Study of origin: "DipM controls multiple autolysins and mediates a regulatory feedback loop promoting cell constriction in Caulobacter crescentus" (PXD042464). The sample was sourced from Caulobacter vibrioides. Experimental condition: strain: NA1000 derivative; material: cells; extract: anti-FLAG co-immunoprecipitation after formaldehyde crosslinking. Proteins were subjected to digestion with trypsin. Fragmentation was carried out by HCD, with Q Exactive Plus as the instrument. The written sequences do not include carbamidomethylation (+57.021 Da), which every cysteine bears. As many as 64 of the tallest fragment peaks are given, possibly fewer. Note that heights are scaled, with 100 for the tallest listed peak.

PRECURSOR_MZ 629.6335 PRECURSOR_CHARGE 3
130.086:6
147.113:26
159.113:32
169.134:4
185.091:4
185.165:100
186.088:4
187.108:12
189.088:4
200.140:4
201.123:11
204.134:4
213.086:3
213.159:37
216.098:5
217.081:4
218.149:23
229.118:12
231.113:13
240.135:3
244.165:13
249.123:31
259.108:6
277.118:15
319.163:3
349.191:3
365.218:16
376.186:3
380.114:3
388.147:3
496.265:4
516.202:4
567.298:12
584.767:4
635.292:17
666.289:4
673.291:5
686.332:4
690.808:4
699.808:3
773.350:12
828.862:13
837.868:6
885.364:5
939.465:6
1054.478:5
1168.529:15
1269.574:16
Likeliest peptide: IVEFETNDDEKAMFAK (confidence 99%)
Chemical formula: C83H127N19O29S
Precursor mass error: +1.0 ppm
Cleavages seen: 12 of 15
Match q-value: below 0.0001
Source protein: Malate dehydrogenase (mdh, B8GVT2)
Residues: 285-300
Taxon: Caulobacter vibrioides
Observed mass: 1885.879 Da
Explained peaks:
130.09 y1-NH3
147.11 y1
185.17 a2
200.14 y2-H2O
201.12 y2-NH3
213.16 b2
216.10 internal TN
218.15 y2
229.12 internal VE
249.12 internal EF-CO
259.11 internal EF-H2O
277.12 internal EF
365.22 y3
376.19 internal VEF
496.27 y4
567.30 y5
584.77 y10^2
635.29 y11^2
690.81 y12-H2O^2
699.81 y12^2
773.35 y13^2
828.86 y14-H2O^2
837.87 y14^2
939.47 y8
1054.48 y9
1168.53 y10
1269.57 y11